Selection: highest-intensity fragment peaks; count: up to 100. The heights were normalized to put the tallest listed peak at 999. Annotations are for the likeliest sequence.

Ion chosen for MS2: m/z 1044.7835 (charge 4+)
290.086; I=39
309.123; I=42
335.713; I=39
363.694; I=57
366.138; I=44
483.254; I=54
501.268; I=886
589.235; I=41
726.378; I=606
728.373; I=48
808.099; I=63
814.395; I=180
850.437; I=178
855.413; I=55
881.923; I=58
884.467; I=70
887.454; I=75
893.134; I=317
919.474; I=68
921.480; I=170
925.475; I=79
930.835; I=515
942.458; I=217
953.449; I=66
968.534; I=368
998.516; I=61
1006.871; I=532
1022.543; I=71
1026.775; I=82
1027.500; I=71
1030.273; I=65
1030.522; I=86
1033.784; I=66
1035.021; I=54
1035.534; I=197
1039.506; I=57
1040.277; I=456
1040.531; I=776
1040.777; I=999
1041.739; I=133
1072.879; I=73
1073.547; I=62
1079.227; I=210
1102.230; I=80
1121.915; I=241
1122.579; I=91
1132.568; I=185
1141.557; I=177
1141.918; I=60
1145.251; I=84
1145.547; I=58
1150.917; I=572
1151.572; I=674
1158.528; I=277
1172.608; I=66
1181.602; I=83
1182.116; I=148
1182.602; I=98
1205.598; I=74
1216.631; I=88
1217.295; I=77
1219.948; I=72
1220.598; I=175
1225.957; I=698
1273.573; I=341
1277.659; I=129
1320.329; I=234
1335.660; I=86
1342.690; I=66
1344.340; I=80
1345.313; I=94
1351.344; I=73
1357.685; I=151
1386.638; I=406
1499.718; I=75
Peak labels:
501.27	y5
726.38	y7
363.69	y7^2
855.41	y8
942.46	y9
1158.53	y11
1273.57	y12
1386.64	y13
1499.72	y14
1335.66	y23^2
1205.60	y31^3
814.40	b6
1027.50	b8
850.44	b20^3
893.13	b21^3
930.84	b22^3
968.53	b23^3
1006.87	b24^3
1150.92	b28^3
1225.96	b30^3
1320.33	b33^3
483.25	y5-H2O
1122.58	b9-H2O
1040.28	parent-H2O^4
1040.53	parent-NH3^4
1040.78	parent-NH3^4 13C
Sequences that fit:
#1 VWLYHDGRLLRPRELEQQMQQILDDTSEPQPGEAK (0.90)
Error: +4.6 ppm
Backbone bonds with an ion: 14 of 34
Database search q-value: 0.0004
Species: Mus musculus
Precursor neutral mass: 4175.105 Da

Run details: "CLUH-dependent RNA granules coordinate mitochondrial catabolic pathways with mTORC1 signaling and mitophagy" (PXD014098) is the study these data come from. In terms of species, the sample is from Mus musculus. Recorded for this sample: material: primary hepatocytes; genotype: liver-specific Cluh knockout. Protein digestion was performed with trypsin. For these measurements the instrument was Q Exactive and fragmentation was done by HCD.